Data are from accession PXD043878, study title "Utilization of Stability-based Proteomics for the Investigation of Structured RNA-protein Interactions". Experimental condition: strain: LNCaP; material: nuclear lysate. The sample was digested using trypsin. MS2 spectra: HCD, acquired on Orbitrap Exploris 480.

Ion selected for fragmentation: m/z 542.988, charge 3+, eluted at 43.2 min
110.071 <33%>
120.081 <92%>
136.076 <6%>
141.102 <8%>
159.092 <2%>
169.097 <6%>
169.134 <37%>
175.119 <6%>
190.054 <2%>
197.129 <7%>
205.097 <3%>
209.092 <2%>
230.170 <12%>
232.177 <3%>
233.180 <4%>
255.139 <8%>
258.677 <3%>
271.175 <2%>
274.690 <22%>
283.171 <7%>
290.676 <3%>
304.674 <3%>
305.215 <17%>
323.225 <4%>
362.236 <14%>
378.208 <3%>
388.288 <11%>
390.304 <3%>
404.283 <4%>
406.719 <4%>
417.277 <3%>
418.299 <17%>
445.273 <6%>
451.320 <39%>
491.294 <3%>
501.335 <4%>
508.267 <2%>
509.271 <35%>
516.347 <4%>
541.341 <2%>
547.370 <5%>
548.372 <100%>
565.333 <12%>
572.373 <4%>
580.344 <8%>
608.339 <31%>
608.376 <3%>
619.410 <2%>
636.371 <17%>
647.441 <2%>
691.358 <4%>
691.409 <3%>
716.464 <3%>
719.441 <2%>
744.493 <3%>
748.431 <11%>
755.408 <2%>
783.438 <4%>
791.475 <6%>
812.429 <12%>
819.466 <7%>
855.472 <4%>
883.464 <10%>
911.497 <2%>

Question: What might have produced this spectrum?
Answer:
#1 (+304.21)-GM(+15.99)VFGAPVPK(+304.21) (99%)

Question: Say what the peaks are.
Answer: 548.372 [y2], 120.081 [immonium F], 451.320 [y1], 169.134 [int. PV-CO], 509.271 [b2], 608.339 [b3], 274.690 [y2 2+], 305.215 [tag ion], 362.236 [b1], 812.429 [b5], 748.431 [b5-CH4SO], 883.464 [b6], 141.102 [int. AP-CO], 580.344 [a3], 819.466 [b6-CH4SO], 197.129 [int. PV], 445.273 [b2-CH4SO], 169.097 [int. AP], 855.472 [a6], 744.493 [y4], 691.409 [b4-CH4SO], 205.097 [int. FG], 755.408 [b4], 647.441 [y3]

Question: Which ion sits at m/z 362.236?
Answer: Peak m/z 362.236 -> b1: the first residue (G), charge 1+.

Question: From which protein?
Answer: Structural maintenance of chromosomes flexible hinge domain-containing protein 1 (SMCHD1, A6NHR9), residues 1888 to 1897.

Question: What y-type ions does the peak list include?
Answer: y1, y2, y3 and y4.